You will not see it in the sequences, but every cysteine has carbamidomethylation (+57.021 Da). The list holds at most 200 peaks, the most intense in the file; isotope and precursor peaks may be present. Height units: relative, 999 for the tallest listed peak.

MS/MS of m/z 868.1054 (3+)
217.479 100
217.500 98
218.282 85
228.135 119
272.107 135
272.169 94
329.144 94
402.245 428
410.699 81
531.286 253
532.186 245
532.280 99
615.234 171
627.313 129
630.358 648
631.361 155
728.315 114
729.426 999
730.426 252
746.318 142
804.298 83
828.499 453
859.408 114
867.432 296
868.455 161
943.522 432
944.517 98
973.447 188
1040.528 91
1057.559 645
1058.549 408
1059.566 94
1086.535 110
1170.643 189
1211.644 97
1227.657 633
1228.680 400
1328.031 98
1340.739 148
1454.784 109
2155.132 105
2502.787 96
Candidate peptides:
  ASMPGMMDTILNLGLNDVVVEGVAR, 90%
Modified residues: none
Mass error: -0.8 ppm
Share of listed intensity explained: 65%
Backbone bonds with an ion: 11 of 24
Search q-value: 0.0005
From protein: Pyruvate, phosphate dikinase (ppdK, D8DWY7)
Residues: 103-127
Neutral mass: 2601.294 Da
Order not shown by the fragments: A1-L11, G22-R25
Peaks accounted for: y4 at 402.25, y5 +E at 531.29, y6 +V at 630.36, y7 +V at 729.43, y8 +V at 828.50, y9 +D at 943.52, y10 +N at 1057.56, y11 +L at 1170.64, y12 +G at 1227.66, y13 +L at 1340.74, y14 +N at 1454.78, y10-17 at 1040.53, b3-18 at 272.11, internal-LN at 228.14, internal-NDV at 329.14, internal-PGMMD at 532.19, y6 M+1 at 631.36, y7 M+1 at 730.43, y9 M+1 at 944.52

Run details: The sample was sourced from Segatella baroniae B14. Sample details: strain: B14; material: cells; medium: M2-B. Digestion protease: trypsin. For these measurements the instrument was Q Exactive HF and fragmentation was done by HCD.